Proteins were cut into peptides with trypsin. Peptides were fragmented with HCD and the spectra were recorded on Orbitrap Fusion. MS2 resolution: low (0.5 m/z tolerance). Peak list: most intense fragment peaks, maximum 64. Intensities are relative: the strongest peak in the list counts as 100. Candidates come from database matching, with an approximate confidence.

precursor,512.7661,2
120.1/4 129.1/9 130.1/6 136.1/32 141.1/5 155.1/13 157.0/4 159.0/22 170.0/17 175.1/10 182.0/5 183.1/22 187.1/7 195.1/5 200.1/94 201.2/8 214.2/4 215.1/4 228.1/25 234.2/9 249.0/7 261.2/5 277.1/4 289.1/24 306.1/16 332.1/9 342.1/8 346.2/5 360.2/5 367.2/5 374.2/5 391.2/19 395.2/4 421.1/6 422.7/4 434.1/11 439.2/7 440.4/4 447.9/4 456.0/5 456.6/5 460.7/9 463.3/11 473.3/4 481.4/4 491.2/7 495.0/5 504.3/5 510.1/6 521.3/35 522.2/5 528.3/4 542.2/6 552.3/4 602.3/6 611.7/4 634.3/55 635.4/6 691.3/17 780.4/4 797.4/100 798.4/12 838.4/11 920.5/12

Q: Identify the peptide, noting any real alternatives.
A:
#1 NLYLSQMR, very strong

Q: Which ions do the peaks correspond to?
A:
175.1 y1
306.1 y2
434.1 y3
521.3 y4
261.2 y4^2
634.3 y5
797.4 y6
228.1 b2
391.2 b3
157.0 y1-H2O
289.1 y2-NH3
780.4 y6-NH3
374.2 b3-NH3
200.1 a2
691.3 a6
136.1 Y immonium
522.2 y4 isotope
635.4 y5 isotope
798.4 y6 isotope

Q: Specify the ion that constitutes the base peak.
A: The peak at m/z 797.4 is assigned to y6, which represents the last 6 residues (YLSQMR), charge 1+.

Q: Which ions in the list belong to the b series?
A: b2 and b3.

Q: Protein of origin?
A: RNA polymerase sigma 70 (NS319_04965, A0A147I2L9, Sphingomonas sanguinis), residues 88 to 95 (other genes whose proteins hold it: 4).